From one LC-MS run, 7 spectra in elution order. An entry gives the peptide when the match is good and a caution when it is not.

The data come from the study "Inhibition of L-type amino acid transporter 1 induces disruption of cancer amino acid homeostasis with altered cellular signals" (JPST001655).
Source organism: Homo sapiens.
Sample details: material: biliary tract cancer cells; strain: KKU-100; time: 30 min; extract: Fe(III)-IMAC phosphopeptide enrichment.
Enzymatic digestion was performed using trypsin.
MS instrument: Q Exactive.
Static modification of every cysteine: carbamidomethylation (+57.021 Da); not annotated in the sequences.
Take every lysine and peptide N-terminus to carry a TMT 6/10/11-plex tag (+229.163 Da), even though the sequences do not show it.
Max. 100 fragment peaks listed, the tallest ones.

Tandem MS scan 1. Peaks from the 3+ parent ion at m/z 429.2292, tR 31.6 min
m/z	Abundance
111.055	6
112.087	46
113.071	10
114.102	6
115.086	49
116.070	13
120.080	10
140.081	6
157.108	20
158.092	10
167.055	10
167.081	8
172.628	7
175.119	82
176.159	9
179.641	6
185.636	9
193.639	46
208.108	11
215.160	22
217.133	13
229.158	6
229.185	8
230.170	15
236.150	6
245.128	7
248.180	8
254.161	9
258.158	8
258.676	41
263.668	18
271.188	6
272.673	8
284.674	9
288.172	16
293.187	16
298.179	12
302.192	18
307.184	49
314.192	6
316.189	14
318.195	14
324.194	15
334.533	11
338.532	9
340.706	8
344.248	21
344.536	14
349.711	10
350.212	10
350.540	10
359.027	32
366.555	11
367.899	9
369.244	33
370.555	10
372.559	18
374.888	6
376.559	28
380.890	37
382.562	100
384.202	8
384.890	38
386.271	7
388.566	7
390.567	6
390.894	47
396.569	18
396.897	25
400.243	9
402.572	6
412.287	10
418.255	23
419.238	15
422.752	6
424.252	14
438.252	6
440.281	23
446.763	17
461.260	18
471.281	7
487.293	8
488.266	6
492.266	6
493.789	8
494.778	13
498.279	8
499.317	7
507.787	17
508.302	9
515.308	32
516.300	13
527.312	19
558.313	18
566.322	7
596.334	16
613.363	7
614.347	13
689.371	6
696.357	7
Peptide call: RASS[Phospho]PFRR, fairly high, 90%; or RAS[Phospho]SPFRR, very low, 10%
Too few site-determining ions to place the modification firmly.
Peak assignments (best match):
  175.119 y1
  288.172 y4++
  386.271 b1
  193.639 b1++
  229.158 b2++
  272.673 b3++
  157.108 y1-H2O
  158.092 y1-NH3
  314.192 y2-NH3
  461.260 y3-NH3
  558.313 y4-NH3
  440.281 b2-NH3
  527.312 b3-NH3
  263.668 b3-H2O++
  613.363 b4-H3PO4
  307.184 b4-H3PO4++
  396.569 parent-H3PO4+++
  112.087 Imm-R-NH3
  120.080 Imm-F
  230.170 whole tag

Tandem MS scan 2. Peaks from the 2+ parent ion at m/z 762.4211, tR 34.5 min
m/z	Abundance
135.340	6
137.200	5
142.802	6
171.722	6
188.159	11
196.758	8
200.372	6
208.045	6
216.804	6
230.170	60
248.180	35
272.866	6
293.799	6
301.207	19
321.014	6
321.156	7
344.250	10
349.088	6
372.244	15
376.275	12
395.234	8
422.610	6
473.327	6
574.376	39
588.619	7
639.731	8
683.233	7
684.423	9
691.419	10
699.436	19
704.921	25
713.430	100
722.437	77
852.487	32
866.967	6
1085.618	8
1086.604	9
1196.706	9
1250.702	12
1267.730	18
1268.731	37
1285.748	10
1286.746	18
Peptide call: AAPTRGS[Phospho]PTK, medium, 70%; or AAPT[Phospho]RGSPTK, very low, 20%
Too few site-determining ions to place the modification firmly.
Peak assignments (best match):
  376.275 y1
  574.376 y3
  301.207 b1
  372.244 b2
  852.487 b7-H3PO4
  344.250 a2
  713.430 parent-H3PO4++
  230.170 whole tag

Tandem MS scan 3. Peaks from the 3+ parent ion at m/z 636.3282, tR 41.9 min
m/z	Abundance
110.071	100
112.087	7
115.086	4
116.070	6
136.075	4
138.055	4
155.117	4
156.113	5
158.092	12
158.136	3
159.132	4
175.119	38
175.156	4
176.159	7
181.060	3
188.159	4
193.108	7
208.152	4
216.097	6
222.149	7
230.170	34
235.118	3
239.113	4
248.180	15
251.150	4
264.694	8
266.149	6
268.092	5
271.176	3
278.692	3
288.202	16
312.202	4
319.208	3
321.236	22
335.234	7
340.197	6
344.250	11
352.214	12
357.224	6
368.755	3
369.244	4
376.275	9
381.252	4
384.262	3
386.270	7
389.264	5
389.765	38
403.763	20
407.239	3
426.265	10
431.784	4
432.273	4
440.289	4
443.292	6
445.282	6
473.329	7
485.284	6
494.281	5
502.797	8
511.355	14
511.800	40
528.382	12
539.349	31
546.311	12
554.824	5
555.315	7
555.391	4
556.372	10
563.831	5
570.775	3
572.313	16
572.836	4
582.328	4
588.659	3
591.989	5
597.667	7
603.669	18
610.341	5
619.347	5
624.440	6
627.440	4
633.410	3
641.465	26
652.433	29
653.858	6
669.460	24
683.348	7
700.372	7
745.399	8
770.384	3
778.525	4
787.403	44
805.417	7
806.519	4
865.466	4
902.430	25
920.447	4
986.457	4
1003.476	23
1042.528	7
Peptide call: RGILHTDSQSQS[Phospho]LR, medium, 80%; or RGILHTDSQS[Phospho]QSLR, very low, 20%
Too few site-determining ions to place the modification firmly.
Peak assignments (best match):
  175.119 y1
  288.202 y2
  386.270 b1
  443.292 b2
  222.149 b2++
  556.372 b3
  278.692 b3++
  669.460 b4
  335.234 b4++
  806.519 b5
  403.763 b5++
  511.800 b7++
  555.315 b8++
  619.347 b9++
  158.092 y1-NH3
  271.176 y2-NH3
  357.224 y3-H3PO4
  485.284 y4-H3PO4
  572.313 y5-H3PO4
  700.372 y6-H3PO4
  787.403 y7-H3PO4
  902.430 y8-H3PO4
  1003.476 y9-H3PO4
  570.775 y10-H3PO4++
  426.265 b2-NH3
  539.349 b3-NH3
  652.433 b4-NH3
  445.282 b6-H2O++
  502.797 b7-H2O++
  546.311 b8-H2O++
  610.341 b9-H2O++
  653.858 b10-H2O++
  528.382 a3
  641.465 a4
  778.525 a5
  603.669 parent-H3PO4+++
  216.097 int SQ
  239.113 int HT
  251.150 int LH
  110.071 Imm-H
  112.087 Imm-R-NH3
  230.170 whole tag

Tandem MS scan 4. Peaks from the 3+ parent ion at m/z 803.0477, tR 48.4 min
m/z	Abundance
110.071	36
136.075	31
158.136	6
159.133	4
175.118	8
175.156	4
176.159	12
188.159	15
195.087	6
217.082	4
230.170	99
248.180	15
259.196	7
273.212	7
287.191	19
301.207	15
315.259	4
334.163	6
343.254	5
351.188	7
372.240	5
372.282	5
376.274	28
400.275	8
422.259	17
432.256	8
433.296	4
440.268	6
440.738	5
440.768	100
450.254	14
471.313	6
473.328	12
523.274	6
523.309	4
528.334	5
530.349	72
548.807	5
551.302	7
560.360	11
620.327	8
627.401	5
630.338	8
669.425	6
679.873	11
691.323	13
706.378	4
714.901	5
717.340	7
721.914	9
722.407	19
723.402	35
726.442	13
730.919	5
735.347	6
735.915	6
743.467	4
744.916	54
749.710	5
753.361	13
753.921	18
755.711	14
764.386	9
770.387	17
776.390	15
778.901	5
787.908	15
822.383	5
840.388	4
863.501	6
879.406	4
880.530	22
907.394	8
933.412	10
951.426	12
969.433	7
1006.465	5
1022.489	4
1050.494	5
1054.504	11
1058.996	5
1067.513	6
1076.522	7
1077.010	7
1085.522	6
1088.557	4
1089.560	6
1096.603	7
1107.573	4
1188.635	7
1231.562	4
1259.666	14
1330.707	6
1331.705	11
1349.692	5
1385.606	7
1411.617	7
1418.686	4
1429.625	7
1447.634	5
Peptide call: GYTSDS[Phospho]EVYTDHGRPGK, fairly high, 90%; or GYTS[Phospho]DSEVYTDHGRPGK, very low, 5%
Too few site-determining ions to place the modification firmly.
Peak assignments (best match):
  376.274 y1
  433.296 y2
  530.349 y3
  743.467 y5
  372.240 y5++
  880.530 y6
  440.768 y6++
  1096.603 y8
  548.807 y8++
  1259.666 y9
  630.338 y9++
  679.873 y10++
  287.191 b1
  450.254 b2
  551.302 b3
  753.361 b5
  669.425 y4-NH3
  726.442 y5-NH3
  863.501 y6-NH3
  432.256 y6-NH3++
  778.901 y12-H3PO4++
  620.327 b4-H2O
  735.347 b5-H2O
  822.383 b6-H3PO4
  951.426 b7-H3PO4
  1050.494 b8-H3PO4
  1429.625 b11-H3PO4
  259.196 a1
  422.259 a2
  523.309 a3
  770.387 parent-H3PO4+++
  195.087 int HG
  217.082 int TD
  351.188 int HGR
  110.071 Imm-H
  136.075 Imm-Y
  230.170 whole tag

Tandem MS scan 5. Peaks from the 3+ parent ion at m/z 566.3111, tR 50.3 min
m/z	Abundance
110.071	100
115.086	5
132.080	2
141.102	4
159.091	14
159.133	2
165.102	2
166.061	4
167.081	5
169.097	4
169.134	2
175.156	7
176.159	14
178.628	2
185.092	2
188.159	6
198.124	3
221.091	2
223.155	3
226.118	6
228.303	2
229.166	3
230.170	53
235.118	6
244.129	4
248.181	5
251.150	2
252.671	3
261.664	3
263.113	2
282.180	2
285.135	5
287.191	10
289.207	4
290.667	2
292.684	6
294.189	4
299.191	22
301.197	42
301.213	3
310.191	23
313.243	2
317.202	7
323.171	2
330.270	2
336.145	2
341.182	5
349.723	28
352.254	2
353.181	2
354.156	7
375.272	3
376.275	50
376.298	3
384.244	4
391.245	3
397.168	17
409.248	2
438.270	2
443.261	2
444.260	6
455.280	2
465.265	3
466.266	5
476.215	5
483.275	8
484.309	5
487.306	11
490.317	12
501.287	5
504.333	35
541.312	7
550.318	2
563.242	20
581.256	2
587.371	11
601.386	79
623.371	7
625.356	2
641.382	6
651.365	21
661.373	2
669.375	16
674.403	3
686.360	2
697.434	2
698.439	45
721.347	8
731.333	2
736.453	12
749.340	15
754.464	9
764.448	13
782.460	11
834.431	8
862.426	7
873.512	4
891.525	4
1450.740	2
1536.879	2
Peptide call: S[Phospho]PSPALHPPQK, fairly high, 95%
Peak assignments:
  376.275 y1
  504.333 y2
  252.671 y2++
  601.386 y3
  301.197 y3++
  698.439 y4
  349.723 y4++
  397.168 b1
  581.256 b3
  749.340 b5
  862.426 b6
  487.306 y2-NH3
  292.684 y3-NH3++
  476.215 b2-H2O
  483.275 b3-H3PO4
  563.242 b3-H2O
  651.365 b5-H3PO4
  731.333 b5-H2O
  764.448 b6-H3PO4
  721.347 a5
  834.431 a6
  141.102 int PA-CO
  167.081 int PS-H2O
  169.097 int PA
  185.092 int PS
  198.124 int PQ-CO
  223.155 int LH-CO
  226.118 int PQ
  235.118 int HP
  251.150 int LH
  282.180 int PAL
  323.171 int PPQ
  353.181 int PSPA
  466.266 int PSPAL
  110.071 Imm-H
  230.170 whole tag

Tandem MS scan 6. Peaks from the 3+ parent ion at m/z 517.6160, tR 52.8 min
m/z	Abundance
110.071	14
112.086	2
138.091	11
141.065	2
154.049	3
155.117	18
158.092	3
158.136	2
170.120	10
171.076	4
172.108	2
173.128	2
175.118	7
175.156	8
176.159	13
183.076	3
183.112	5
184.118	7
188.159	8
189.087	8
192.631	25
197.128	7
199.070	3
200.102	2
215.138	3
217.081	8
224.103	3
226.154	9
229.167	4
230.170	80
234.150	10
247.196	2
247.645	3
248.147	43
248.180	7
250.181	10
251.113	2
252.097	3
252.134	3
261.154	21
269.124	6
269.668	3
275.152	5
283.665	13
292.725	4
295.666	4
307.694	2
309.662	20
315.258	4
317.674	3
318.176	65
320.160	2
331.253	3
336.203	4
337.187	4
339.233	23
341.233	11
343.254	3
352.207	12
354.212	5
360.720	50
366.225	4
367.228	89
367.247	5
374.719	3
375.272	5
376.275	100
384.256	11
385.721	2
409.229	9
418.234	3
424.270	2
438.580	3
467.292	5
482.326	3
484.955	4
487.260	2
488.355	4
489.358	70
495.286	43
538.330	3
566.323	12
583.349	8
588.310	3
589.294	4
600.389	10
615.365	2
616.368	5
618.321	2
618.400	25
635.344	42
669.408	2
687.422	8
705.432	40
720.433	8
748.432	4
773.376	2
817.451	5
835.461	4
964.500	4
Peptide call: HQAS[Phospho]ISELK, high, 99%
Peak assignments:
  376.275 y1
  489.358 y2
  618.400 y3
  705.432 y4
  367.228 b1
  184.118 b1++
  495.286 b2
  248.147 b2++
  566.323 b3
  283.665 b3++
  600.389 y3-H2O
  687.422 y4-H2O
  275.152 b3-NH3++
  635.344 b4-H3PO4
  318.176 b4-H3PO4++
  748.432 b5-H3PO4
  374.719 b5-H3PO4++
  835.461 b6-H3PO4
  418.234 b6-H3PO4++
  964.500 b7-H3PO4
  339.233 a1
  467.292 a2
  538.330 a3
  484.955 parent-H3PO4+++
  172.108 int QA-CO
  189.087 int SE-CO
  199.070 int SE-H2O
  200.102 int QA
  217.081 int SE
  110.071 Imm-H
  230.170 whole tag

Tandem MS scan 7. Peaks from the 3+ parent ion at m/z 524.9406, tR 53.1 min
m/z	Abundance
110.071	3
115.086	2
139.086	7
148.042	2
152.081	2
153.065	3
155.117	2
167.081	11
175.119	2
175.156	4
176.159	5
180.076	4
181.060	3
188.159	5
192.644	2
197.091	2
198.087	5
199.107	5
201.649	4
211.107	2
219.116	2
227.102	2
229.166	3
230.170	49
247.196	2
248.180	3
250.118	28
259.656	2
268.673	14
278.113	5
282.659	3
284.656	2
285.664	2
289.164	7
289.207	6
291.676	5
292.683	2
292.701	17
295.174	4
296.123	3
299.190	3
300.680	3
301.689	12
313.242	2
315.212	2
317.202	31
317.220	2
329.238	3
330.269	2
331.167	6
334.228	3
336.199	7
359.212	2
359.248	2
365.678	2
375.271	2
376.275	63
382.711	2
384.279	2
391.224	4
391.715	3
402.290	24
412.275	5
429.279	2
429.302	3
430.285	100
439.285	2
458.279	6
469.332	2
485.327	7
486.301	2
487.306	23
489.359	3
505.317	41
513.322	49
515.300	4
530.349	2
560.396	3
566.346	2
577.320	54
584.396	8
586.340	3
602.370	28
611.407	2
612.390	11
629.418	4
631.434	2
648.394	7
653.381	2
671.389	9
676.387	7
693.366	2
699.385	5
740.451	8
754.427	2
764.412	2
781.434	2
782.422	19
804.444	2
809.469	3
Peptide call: SIM[Oxidation]VQS[Phospho]PEK, high, 99%
Peak assignments:
  376.275 y1
  505.317 y2
  602.370 y3
  301.689 y3++
  317.202 b1
  430.285 b2
  577.320 b3
  676.387 b4
  804.444 b5
  359.248 y1-NH3
  487.306 y2-H2O
  292.683 y3-H2O++
  671.389 y4-H3PO4
  336.199 y4-H3PO4++
  412.275 b2-H2O
  513.322 b3-CH4SO
  612.390 b4-CH4SO
  740.451 b5-CH4SO
  289.207 a1
  402.290 a2
  648.394 a4
  199.107 int PE-CO
  227.102 int PE
  230.170 whole tag